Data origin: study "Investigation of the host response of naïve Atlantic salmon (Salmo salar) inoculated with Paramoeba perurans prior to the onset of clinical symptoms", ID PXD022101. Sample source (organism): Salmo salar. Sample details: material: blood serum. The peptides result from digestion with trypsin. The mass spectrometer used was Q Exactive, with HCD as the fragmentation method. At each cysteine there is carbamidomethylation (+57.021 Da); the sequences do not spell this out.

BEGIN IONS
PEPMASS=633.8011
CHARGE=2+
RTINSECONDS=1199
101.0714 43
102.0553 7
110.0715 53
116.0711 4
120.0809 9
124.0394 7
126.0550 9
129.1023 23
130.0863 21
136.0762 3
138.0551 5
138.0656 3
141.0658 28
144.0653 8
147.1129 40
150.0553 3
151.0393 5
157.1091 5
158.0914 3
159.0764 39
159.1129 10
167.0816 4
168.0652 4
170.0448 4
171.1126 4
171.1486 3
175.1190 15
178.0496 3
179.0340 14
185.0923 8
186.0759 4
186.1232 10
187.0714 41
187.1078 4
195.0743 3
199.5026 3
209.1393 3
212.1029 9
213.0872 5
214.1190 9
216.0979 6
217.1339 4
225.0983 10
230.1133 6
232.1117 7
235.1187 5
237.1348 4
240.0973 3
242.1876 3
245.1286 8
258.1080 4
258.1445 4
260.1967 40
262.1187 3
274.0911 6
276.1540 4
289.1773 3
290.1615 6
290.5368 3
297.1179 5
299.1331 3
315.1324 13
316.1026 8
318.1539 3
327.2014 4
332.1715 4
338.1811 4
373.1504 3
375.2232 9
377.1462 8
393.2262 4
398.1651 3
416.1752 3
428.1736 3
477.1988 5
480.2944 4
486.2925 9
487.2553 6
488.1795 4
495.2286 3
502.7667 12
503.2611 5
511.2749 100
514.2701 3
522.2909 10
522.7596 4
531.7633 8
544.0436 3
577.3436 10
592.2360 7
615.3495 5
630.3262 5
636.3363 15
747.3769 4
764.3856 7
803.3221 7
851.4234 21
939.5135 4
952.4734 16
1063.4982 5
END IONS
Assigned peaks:
147.1129 y_1 +K
260.1967 y_2 +I
375.2232 y_3 +D
522.2909 y_4 +F
636.3363 y_5 +N
764.3856 y_6 +Q
851.4234 y_7 +S
952.4734 y_8 +T
187.0714 b_2 +GE
315.1324 b_3 +Q
416.1752 b_4 +T
129.1023 y_1-H2O
130.0863 y_1-NH3
242.1876 y_2-H2O
1063.4982 y_9-NH3
531.7633 y_9-H2O^2+
297.1179 b_3-H2O
398.1651 b_4-H2O
159.0764 a_2
377.1462 int NFD
101.0714 immonium Q
102.0553 immonium E
120.0809 immonium F
Sequences that fit:
- GEQTSQNFDIK (prob. 0.99)
Molecular formula: C53H83N15O21 | Monoisotopic mass: 1265.5888 Da | Precursor error: -0.9 ppm | Cleavages seen: 9 of 10 | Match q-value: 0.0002 | Protein's organism: Salmo salar